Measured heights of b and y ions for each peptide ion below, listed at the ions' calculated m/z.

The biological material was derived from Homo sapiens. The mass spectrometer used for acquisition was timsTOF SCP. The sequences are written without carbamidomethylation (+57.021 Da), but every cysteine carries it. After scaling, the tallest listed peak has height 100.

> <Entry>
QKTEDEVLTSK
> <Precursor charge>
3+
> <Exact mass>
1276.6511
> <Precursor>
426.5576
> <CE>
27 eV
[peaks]
335.193   87% "y3"
448.277   46% "y4"
487.251   100% "b4"
547.345   63% "y5"
566.280   56% "b10^2"
602.278   57% "b5"
676.388   67% "y6"
791.415   71% "y7"

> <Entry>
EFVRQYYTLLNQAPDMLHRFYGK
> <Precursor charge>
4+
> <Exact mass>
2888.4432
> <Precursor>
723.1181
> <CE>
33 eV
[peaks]
367.198   83% "y3"
544.264   96% "b8^2"
600.806   7% "b9^2"
632.319   91% "y10^2"
657.348   16% "b10^2"
667.837   100% "y11^2"
670.367   32% "y5"
731.867   53% "y12^2"
788.888   42% "y13^2"
807.426   32% "y6"
823.410   36% "b6"
845.430   67% "y14^2"
952.496   73% "y16^2"
985.477   36% "b16^2"
1087.521   43% "b8"
1166.578   30% "y9"

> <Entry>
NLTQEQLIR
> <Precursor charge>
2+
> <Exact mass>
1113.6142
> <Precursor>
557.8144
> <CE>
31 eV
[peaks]
329.182   100% "b3"
401.287   75% "y3"
529.346   67% "y4"
658.388   79% "y5"
714.342   55% "b6"
786.447   49% "y6"
887.495   66% "y7"

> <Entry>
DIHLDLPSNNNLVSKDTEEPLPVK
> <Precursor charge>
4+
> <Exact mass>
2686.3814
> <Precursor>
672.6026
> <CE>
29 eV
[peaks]
277.189   57% "y5^2"
343.234   29% "y3"
366.177   29% "b3"
402.716   49% "b7^2"
446.232   72% "b8^2"
456.318   37% "y4"
479.261   34% "b4"
553.371   60% "y5"
560.275   54% "b10^2"
578.316   41% "y10^2"
594.288   44% "b5"
617.297   40% "b11^2"
621.832   55% "y11^2"
671.367   93% "y12^2"
673.839   75% "b12^2"
682.413   25% "y6"
707.372   52% "b6"
727.909   78% "y13^2"
784.930   14% "y14^2"
811.456   37% "y7"
841.952   37% "y15^2"
888.450   35% "b16^2"
891.457   56% "b8"
898.973   100% "y16^2"
942.489   38% "y17^2"
991.015   49% "y18^2"
1003.495   30% "b18^2"
1005.500   29% "b9"
1233.586   26% "b11"

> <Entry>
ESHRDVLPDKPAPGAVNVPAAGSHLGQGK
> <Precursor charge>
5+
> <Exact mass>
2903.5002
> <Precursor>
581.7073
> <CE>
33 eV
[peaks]
313.138   48% "b5^2"
354.141   27% "b3"
389.214   30% "y4"
419.214   41% "b7^2"
427.728   43% "y9^2"
463.246   25% "y10^2"
502.298   49% "y5"
511.773   100% "y11^2"
525.254   51% "b9^2"
561.307   21% "y12^2"
625.269   29% "b5"
639.357   15% "y6"
673.347   38% "b12^2"
724.337   33% "b6"
726.389   20% "y7"
783.411   24% "y8"
785.902   31% "b15^2"
835.436   46% "b16^2"
837.421   37% "b7"
854.448   35% "y9"
925.485   24% "y10"
1022.538   32% "y11"
1049.501   21% "b9"
1235.649   20% "y13"